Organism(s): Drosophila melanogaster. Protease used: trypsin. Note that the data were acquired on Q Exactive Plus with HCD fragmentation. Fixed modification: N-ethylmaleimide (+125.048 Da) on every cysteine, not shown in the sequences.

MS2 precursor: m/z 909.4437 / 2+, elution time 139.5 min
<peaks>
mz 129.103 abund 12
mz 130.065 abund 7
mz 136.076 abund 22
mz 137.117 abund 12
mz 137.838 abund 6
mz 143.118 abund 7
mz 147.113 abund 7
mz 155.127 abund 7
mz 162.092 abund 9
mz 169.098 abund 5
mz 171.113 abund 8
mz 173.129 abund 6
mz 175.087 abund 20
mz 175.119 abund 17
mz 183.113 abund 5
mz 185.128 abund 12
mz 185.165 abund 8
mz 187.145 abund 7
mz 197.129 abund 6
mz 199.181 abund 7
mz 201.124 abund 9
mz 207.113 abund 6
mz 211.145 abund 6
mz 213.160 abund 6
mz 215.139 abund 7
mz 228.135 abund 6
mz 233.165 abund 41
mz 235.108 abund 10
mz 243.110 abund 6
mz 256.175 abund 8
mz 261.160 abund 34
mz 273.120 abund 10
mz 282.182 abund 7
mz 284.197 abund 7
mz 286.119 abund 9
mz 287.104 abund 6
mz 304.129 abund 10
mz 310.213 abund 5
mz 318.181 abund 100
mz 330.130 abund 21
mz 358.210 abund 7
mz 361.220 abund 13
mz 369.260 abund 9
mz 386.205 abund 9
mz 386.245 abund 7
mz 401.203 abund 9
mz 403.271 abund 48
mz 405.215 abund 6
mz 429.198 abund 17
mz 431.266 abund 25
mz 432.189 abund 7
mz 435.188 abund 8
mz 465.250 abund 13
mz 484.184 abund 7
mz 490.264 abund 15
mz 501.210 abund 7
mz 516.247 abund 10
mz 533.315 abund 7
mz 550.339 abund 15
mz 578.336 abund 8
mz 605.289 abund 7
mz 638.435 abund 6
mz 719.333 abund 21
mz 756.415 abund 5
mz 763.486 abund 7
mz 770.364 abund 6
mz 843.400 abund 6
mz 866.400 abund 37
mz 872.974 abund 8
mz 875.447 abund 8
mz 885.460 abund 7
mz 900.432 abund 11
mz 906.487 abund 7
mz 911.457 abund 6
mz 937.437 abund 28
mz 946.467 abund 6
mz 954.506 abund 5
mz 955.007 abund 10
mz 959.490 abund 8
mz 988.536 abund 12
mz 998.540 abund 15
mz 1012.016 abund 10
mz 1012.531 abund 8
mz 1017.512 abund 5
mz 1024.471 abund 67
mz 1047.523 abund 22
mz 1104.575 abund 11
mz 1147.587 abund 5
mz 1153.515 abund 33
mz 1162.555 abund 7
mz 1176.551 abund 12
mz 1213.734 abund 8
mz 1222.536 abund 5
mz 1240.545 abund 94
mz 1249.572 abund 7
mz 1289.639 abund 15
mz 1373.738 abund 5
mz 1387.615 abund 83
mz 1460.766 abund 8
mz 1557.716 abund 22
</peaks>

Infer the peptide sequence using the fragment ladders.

The precursor's neutral mass is 1816.873 Da, given m/z 909.4437 and charge 2+.

y ladder from the C-terminus, baseline water + proton = 19.018:
y1 175.119: +156.101 = R
y3 361.220: +186.101 = tentatively S + V, order unknown
y4 490.264: +129.044 = E
y5 605.289: +115.025 = D
y6 719.333: +114.044 = N
y7 866.400: +147.067 = F
y8 937.437: +71.037 = A
y9 1024.471: +87.034 = S
y10 1153.515: +129.044 = E
y11 1240.545: +87.030 = S
y12 1387.615: +147.070 = F
y14 1557.716: +170.101 = tentatively A + V, or G + L/I, order unknown
MH+ exceeds the last y ion by 260.16, corresponding to tentatively F + L/I, order unknown

b series, N-terminal end first, starting from the mass of a proton (1.007):
b2 261.160: +260.153 = tentatively F + L/I, order unknown
b3 318.181: +57.021 = G
b4 431.266: +113.085 = L/I
b5 578.336: +147.070 = F

Reading, N- to C-terminus: [260.153 Da]GLFSESAFNDE[186.101 Da]R (unresolved stretches are given as masses). L is written for L/I.

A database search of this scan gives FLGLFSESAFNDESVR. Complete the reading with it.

260.153 = FL (calculated 260.152)
186.101 = SV (calculated 186.100)
Peptide mass: 1816.863 Da (calculated).

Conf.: 99%
Peaks accounted for:
143.118,LG-CO internal
171.113,LG internal
175.119,y1
207.113,FS-CO internal
233.165,a2
235.108,FS internal
256.175,y2-H2O
261.160,b2
284.197,LGL internal
318.181,b3
361.220,y3
403.271,a4
405.215,GLFS internal
431.266,b4
435.188,ESAF internal
490.264,y4
550.339,a5
578.336,b5
605.289,y5
719.333,y6
770.364,y14-H2O 2+
866.400,y7
900.432,precursor-H2O 2+
937.437,y8
1024.471,y9
1153.515,y10
1222.536,y11-H2O
1240.545,y11
1387.615,y12
1557.716,y14